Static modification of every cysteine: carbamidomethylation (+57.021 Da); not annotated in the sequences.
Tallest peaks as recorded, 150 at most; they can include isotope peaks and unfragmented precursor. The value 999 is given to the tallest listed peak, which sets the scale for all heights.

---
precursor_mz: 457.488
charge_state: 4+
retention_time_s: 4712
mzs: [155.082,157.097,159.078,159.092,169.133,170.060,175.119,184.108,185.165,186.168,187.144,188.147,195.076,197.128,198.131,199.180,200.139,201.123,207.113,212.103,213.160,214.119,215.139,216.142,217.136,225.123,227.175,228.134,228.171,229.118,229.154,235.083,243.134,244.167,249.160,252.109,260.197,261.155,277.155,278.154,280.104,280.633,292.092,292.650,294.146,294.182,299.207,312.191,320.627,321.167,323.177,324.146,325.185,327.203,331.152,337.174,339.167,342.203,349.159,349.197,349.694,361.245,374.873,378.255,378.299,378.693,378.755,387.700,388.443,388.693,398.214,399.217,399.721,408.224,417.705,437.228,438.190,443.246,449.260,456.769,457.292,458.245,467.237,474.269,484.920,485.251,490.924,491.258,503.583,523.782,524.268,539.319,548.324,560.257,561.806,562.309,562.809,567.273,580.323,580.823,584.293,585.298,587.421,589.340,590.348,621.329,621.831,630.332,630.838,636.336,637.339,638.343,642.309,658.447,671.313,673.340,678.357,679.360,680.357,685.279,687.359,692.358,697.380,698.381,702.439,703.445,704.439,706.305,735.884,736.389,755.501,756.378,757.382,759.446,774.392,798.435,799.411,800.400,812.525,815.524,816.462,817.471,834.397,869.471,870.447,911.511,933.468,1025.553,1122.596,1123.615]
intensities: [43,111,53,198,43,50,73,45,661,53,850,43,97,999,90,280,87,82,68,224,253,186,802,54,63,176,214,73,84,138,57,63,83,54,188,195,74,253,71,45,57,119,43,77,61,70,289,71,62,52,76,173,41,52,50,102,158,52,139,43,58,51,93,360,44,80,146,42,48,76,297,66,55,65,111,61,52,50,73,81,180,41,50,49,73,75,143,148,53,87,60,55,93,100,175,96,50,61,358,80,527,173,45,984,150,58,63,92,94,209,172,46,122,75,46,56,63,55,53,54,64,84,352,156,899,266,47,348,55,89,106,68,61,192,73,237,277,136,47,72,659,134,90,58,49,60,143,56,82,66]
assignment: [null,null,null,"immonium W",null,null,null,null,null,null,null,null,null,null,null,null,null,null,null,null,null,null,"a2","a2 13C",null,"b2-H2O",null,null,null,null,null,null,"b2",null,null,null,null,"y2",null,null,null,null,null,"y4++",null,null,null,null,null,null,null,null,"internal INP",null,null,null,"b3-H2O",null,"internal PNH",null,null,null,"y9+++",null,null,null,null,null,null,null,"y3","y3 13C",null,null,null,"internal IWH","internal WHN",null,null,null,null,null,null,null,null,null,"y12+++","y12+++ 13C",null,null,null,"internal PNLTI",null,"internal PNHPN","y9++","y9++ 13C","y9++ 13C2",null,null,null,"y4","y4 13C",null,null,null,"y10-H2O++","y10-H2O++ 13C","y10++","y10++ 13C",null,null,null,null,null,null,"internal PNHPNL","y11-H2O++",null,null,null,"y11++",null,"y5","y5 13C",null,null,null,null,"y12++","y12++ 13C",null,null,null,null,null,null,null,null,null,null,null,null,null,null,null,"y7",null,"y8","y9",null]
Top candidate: EINPNHPNLTIWHNK
ID confidence: 0.99
Elemental formula: C82H123N25O23; Calculated mass: 1825.9224 Da; Explained intensity: 25%; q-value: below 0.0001; Measured neutral mass: 1825.923 Da
Likely also present: VGGIPTIMK (2+), giving 157.097 b2, 214.119 b3, 278.154 y2, 327.203 b4, 589.340 y5, 759.446 y7, 816.462 y8

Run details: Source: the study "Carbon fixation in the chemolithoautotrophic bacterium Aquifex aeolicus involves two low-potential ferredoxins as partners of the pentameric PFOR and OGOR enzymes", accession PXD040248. Species: Aquifex aeolicus. Experimental condition: strain: VF5; material: cells; medium: SME mineral medium with thiosulfate under H2/CO2; time: late exponential phase; extract: total protein extract (5% SDS), S-Trap digestion. Proteins were proteolysed with trypsin. Acquisition details: instrument Q Exactive, fragmentation HCD.